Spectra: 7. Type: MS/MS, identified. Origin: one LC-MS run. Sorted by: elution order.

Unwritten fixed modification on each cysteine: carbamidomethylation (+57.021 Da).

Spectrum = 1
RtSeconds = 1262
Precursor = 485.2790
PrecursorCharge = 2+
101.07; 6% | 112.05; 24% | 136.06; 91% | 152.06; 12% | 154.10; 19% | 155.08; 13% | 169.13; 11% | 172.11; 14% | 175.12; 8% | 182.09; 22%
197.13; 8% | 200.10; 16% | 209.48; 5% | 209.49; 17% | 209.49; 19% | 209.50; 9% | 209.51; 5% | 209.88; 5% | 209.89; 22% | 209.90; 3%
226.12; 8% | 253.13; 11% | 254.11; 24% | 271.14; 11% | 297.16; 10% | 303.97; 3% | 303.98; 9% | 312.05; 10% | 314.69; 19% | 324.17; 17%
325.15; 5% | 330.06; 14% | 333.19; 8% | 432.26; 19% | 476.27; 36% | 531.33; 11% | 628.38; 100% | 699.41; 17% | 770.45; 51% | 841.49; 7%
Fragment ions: 101.07 is a1, 169.13 is internal-PV-CO, 172.11 is a2, 175.12 is y1, 182.09 is b2-H2O, 197.13 is internal-PV, 200.10 is b2, 253.13 is b3-H2O, 254.11 is b3-NH3, 271.14 is b3, 314.69 is y6 2+, 324.17 is b4-H2O, 325.15 is b4-NH3, 333.19 is y3, 432.26 is y4, 476.27 is precursor-H2O 2+, 531.33 is y5, 628.38 is y6, 699.41 is y7, 770.45 is y8, 841.49 is y9
Candidates, best first:
- QAAAPVVSAR 99%
Chemical formula: C41H72N14O13
Backbone bonds with an ion: 8 of 9

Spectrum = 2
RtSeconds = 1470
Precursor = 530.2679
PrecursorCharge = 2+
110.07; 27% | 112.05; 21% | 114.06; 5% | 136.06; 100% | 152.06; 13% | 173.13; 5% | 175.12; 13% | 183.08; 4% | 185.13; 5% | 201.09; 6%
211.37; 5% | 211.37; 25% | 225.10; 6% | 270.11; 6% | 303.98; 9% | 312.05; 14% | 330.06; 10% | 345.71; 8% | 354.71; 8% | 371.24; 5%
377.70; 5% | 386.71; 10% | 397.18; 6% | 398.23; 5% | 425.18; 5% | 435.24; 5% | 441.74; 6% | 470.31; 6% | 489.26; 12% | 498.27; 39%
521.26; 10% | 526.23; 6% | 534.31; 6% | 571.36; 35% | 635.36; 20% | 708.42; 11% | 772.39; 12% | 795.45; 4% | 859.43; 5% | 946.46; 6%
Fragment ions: 110.07 is immonium H, 114.06 is b1, 175.12 is y1, 183.08 is b2-H2O, 201.09 is b2, 270.11 is b3-H2O, 354.71 is y6-CH4SO 2+, 371.24 is y3-CH4SO, 377.70 is y6-H2O 2+, 386.71 is y6 2+, 397.18 is a4, 425.18 is b4, 435.24 is y3, 470.31 is y4-CH4SO, 498.27 is precursor-CH4SO 2+, 521.26 is precursor-H2O 2+, 526.23 is b5, 534.31 is y4, 571.36 is y5-CH4SO, 635.36 is y5, 708.42 is y6-CH4SO, 795.45 is y7-CH4SO
Candidates, best first:
- (+42.01)-ASSHTVLM(+15.99)R 99%
Chemical formula: C43H74N14O15S
Backbone bonds with an ion: 7 of 8

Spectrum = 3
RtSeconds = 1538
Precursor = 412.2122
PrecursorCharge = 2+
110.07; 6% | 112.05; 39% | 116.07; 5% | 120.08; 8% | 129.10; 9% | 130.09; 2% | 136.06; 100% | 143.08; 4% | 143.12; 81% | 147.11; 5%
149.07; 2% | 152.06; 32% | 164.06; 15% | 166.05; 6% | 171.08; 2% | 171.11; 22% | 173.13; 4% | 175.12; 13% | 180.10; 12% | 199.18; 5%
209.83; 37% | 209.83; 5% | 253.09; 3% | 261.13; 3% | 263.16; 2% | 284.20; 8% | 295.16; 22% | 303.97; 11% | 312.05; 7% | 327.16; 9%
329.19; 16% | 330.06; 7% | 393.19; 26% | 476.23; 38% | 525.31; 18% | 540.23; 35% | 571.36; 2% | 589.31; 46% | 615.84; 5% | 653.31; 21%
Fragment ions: 143.12 is a2, 171.11 is b2, 175.12 is y1, 284.20 is b3, 295.16 is y5-CH4SO 2+, 327.16 is y5 2+, 329.19 is y3-CH4SO, 393.19 is y3, 476.23 is y4-CH4SO, 540.23 is y4, 589.31 is y5-CH4SO, 653.31 is y5
Candidates, best first:
- GLLM(+15.99)AM(+15.99)R 98%
Chemical formula: C33H62N10O10S2
Backbone bonds with an ion: 4 of 6

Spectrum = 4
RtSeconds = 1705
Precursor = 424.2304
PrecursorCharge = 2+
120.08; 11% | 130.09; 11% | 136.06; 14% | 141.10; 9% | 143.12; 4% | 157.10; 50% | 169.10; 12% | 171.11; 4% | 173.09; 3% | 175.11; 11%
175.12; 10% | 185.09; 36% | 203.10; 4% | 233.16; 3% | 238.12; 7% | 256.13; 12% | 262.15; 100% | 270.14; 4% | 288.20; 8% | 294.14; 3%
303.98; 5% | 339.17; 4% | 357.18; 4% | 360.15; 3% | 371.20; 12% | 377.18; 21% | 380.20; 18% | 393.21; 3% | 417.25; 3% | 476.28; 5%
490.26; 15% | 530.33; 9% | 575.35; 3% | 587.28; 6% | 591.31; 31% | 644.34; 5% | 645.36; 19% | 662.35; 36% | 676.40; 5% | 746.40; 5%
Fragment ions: 175.11 is a2, 175.12 is y1, 185.09 is b2-H2O, 203.10 is b2, 288.20 is y2, 417.25 is y3, 530.33 is y4, 645.36 is y5, 746.40 is y6
Candidates, best first:
- TTDLEIR 99%
Chemical formula: C35H62N10O14
Backbone bonds with an ion: 6 of 6

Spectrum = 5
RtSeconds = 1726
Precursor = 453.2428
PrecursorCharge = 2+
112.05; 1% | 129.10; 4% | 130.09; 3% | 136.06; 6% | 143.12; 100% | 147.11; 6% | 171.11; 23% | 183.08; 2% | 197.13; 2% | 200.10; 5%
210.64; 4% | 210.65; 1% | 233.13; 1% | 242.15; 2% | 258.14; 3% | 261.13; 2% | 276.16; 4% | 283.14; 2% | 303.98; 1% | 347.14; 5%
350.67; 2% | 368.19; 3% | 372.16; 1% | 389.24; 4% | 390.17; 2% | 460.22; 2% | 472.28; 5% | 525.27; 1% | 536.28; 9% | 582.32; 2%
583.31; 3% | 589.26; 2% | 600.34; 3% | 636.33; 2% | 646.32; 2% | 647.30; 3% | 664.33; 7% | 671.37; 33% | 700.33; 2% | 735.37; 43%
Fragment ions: 129.10 is y1-H2O, 130.09 is y1-NH3, 143.12 is a2, 147.11 is y1, 171.11 is b2, 200.10 is internal-AQ, 233.13 is internal-M(+15.99)L-CO, 242.15 is b3, 258.14 is y2-H2O, 261.13 is internal-M(+15.99)L, 276.16 is y2, 347.14 is internal-AQM(+15.99), 368.19 is y6 2+, 372.16 is internal-M(+15.99)LE-H2O, 389.24 is y3, 390.17 is internal-M(+15.99)LE, 460.22 is internal-IAQM(+15.99), 472.28 is y4-CH4SO, 536.28 is y4, 600.34 is y5-CH4SO, 646.32 is y5-H2O, 647.30 is y5-NH3, 664.33 is y5, 671.37 is y6-CH4SO, 735.37 is y6
Candidates, best first:
- GIAQM(+15.99)LEK 99%
Chemical formula: C38H68N10O13S
Backbone bonds with an ion: 6 of 7

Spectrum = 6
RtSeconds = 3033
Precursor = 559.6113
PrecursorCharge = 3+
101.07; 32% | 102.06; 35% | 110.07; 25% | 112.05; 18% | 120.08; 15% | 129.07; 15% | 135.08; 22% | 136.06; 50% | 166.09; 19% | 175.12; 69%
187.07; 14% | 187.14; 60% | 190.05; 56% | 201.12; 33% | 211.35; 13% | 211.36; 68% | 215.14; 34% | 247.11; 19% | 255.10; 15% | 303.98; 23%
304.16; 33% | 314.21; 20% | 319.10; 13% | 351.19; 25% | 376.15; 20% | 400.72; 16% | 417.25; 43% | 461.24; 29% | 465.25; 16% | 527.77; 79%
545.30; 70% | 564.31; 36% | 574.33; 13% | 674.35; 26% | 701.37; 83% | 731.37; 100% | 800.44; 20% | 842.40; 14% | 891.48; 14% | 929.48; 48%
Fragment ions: 101.07 is immonium Q, 102.06 is immonium E, 175.12 is y1, 187.14 is a2, 215.14 is b2, 304.16 is y2, 314.21 is b3, 376.15 is internal-M(+15.99)LD, 417.25 is y3, 461.24 is b4, 545.30 is y4, 574.33 is b5, 674.35 is y5, 731.37 is y6, 842.40 is y7-NH3
Candidates, best first:
- TLVM(+15.99)LDEQGEQLER 99%
Chemical formula: C69H117N19O27S
Backbone bonds with an ion: 10 of 13

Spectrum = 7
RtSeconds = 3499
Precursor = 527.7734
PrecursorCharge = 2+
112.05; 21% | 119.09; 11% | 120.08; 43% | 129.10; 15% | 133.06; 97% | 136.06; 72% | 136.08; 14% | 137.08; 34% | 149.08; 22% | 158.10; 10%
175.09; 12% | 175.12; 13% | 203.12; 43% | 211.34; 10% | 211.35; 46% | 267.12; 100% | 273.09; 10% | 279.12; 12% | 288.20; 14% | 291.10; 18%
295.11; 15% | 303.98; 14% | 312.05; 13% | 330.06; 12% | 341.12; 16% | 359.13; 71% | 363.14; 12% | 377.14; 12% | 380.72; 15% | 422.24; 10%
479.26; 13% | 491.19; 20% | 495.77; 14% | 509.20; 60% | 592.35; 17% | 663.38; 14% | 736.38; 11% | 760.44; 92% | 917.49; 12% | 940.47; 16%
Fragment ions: 120.08 is immonium F, 129.10 is y1-H2O, 267.12 is a2, 295.11 is b2, 380.72 is y8 2+, 422.24 is y4, 479.26 is y5, 495.77 is precursor-CH4SO 2+, 592.35 is y6, 663.38 is y7, 760.44 is y8
Candidates, best first:
- M(+15.99)FPALGFGAK 99%
Chemical formula: C50H75N11O12S
Backbone bonds with an ion: 5 of 9

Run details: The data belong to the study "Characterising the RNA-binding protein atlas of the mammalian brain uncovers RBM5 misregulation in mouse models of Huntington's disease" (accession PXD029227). The sample was sourced from Mus musculus. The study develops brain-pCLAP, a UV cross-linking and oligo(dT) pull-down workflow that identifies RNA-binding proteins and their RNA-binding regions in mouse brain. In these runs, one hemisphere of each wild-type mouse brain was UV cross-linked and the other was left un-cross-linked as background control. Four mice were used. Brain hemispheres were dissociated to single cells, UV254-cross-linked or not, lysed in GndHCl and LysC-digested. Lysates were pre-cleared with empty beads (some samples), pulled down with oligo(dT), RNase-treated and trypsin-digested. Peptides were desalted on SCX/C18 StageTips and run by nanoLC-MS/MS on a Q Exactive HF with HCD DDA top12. Sample conditions: material: brain hemisphere dissociated cells; genotype: wild type (R6/2 littermate); treatment: not cross-linked; extract: oligo(dT) pull-down of RNA-bound peptides; method: Q Exactive HF, C18 nanoLC, DDA. Cleaved with trypsin. These are HCD spectra.